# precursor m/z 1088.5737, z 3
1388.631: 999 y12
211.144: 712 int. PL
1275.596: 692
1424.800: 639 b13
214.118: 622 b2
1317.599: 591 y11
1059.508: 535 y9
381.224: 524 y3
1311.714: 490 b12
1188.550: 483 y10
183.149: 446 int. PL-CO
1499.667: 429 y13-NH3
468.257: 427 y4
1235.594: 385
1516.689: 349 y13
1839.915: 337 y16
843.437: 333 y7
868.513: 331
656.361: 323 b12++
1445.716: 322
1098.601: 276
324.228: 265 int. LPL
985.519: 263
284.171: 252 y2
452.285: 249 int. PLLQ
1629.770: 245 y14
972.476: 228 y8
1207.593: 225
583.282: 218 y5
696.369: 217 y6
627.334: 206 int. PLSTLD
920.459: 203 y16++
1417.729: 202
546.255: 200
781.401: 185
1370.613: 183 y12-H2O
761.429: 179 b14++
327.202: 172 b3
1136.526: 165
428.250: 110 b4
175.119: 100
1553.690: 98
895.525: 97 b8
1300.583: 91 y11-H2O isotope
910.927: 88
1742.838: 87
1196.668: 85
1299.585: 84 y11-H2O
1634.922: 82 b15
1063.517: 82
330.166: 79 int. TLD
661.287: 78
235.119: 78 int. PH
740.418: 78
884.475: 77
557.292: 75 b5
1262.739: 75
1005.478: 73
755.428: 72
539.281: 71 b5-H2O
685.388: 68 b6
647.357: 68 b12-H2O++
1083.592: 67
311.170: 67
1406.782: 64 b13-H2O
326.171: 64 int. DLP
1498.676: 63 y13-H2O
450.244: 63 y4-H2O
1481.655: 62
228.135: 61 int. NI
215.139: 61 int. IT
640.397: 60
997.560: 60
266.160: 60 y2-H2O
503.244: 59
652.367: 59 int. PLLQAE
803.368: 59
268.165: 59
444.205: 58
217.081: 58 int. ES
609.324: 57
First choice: VNITEKPLSTLDLPLLQAEESEFIDSPHK - firm
Modifications: none
Share of listed intensity explained: 72%
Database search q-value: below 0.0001
From protein: Small ribosomal subunit protein cS22 (KK1_040992, A0A151R5F2)
Location: 101-129
Species: Cajanus cajan
Observed mass: 3262.699 Da
Order taken from the database: V1-N2, P7-L8, S9-D12, H28-K29
Likely co-fragmented peptide: QLRPYMESMVPLPGIYDPDFIAANQEDR, 3+, precursor 1089.19. Ions: 175.12 is y1 | 661.29 is y5 | 803.37 is y7 | 1005.48 is b8 | 1063.52 is y9 | 1136.53 is b9 | 1235.59 is b10 | 1275.60 is y11 | 1553.69 is y13

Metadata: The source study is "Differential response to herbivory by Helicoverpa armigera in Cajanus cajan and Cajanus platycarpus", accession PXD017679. Source species: Cajanus cajan. Sample details: material: leaf. Cleaved with trypsin. Recorded on Q Exactive HF.